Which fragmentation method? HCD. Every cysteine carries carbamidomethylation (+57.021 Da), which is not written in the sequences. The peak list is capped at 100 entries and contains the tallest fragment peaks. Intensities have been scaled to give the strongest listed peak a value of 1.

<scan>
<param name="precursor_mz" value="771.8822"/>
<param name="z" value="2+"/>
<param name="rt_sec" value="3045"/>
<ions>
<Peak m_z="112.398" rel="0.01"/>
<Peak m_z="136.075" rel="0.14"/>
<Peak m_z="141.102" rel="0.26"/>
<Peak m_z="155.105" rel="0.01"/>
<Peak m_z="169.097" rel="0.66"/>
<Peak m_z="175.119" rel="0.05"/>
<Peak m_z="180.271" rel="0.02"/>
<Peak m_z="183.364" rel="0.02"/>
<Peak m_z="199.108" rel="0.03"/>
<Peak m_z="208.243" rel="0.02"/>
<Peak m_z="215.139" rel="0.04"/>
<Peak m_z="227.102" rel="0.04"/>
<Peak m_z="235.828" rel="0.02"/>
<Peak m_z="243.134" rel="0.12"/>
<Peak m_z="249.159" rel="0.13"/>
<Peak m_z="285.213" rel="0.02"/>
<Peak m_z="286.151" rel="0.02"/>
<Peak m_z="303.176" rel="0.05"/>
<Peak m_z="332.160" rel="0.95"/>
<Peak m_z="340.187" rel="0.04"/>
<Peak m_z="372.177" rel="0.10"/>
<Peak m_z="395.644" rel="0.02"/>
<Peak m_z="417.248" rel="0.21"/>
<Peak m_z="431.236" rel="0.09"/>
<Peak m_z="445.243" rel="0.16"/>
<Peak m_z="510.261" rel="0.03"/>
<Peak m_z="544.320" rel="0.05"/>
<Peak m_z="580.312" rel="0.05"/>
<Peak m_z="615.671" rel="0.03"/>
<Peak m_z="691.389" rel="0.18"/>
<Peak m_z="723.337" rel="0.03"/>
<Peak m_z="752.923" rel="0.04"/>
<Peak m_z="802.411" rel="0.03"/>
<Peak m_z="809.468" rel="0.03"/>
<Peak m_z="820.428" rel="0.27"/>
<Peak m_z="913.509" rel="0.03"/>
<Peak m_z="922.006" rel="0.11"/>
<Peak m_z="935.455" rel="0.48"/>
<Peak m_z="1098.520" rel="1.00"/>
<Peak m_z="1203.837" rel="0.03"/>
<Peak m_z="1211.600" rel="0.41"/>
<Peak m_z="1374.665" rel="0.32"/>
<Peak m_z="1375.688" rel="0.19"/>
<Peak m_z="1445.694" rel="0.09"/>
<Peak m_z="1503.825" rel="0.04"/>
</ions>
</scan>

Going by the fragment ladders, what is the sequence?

The neutral mass is 1541.750 Da for the 2+ precursor at m/z 771.8822.

y ladder as read from the C-terminus, with water plus a proton (19.018) as the base:
y1 175.119: +156.101 = R
y2 303.176: +128.057 = Q
y3 431.236: +128.060 = Q
y4 544.320: +113.084 = L/I
y5 691.389: +147.069 = F
y6 820.428: +129.039 = E
y7 935.455: +115.027 = D
y8 1098.520: +163.065 = Y
y9 1211.600: +113.080 = L/I
y10 1374.665: +163.065 = Y
y11 1445.694: +71.029 = A
Difference between MH+ and the last y ion: 97.06 = P

In the b series, reading runs from the N-terminus and begins at a proton (1.007):
b2 169.097: +168.090 = a mass that would fit A + P
b3 332.160: +163.063 = Y
b4 445.243: +113.083 = L/I
b6 723.337: +278.094 = a mass that would fit D + Y, or F + M, or M + M(+15.99)

The matched peptide is PAYIYDEFLQQR, calculated mass 1541.751 Da. The steps do not tell L from I, so the letters chosen there are not shown by the ladders.

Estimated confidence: 0.99
Annotated peaks: imm Y (136.075) | a2 (141.102) | b2 (169.097) | y1 (175.119) | y2-NH3 (286.151) | y2 (303.176) | b3 (332.160) | a4 (417.248) | y3 (431.236) | b4 (445.243) | y4 (544.320) | y5 (691.389) | b6 (723.337) | y6 (820.428) | y7 (935.455) | y8 (1098.520) | y9 (1211.600) | y10 (1374.665) | y11 (1445.694)